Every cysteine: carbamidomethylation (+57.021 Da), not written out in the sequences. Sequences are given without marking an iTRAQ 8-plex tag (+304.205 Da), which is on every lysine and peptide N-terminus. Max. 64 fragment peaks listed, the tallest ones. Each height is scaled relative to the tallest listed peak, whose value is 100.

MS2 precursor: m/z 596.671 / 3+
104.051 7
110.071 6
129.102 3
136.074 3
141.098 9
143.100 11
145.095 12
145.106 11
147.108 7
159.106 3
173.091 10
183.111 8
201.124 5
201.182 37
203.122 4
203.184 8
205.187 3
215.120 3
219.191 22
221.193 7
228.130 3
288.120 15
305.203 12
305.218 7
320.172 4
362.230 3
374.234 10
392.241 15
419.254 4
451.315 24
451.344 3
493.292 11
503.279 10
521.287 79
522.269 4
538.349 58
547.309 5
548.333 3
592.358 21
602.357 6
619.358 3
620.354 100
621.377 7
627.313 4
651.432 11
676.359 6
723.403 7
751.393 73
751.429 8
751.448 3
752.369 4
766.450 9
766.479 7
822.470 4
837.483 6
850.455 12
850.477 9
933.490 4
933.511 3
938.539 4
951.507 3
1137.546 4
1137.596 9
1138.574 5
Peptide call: SEVMVTADISK
Estimated probability: 0.99
Formula: C63[13C]14H134N18[15N]2O25S
Monoisotopic mass: 1786.9960 Da
Backbone bonds with an ion: 10 of 10
Fragment ions: [(104.051, "immonium M"), (145.095, "int. TA-28"), (173.091, "int. TA"), (183.111, "int. VT-18"), (201.124, "int. VT"), (288.120, "int. TAD"), (392.241, "b1"), (419.254, "y5(2+)"), (451.315, "y1"), (493.292, "a2"), (503.279, "b2-18"), (521.287, "b2"), (538.349, "y2"), (592.358, "a3"), (602.357, "b3-18"), (620.354, "b3"), (651.432, "y3"), (723.403, "a4"), (751.393, "b4"), (766.450, "y4"), (822.470, "a5"), (837.483, "y5"), (850.455, "b5"), (933.511, "b6-18"), (938.539, "y6"), (951.507, "b6"), (1137.596, "b8")]

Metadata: The sample was taken from Arachis hypogaea. Conditions of this sample: run type: fraction series; material: shell; extract: high-pH reversed-phase peptide fraction; itraq channels: mixed treatment conditions. Digestion was done with trypsin. Acquisition instrument: TripleTOF 5600.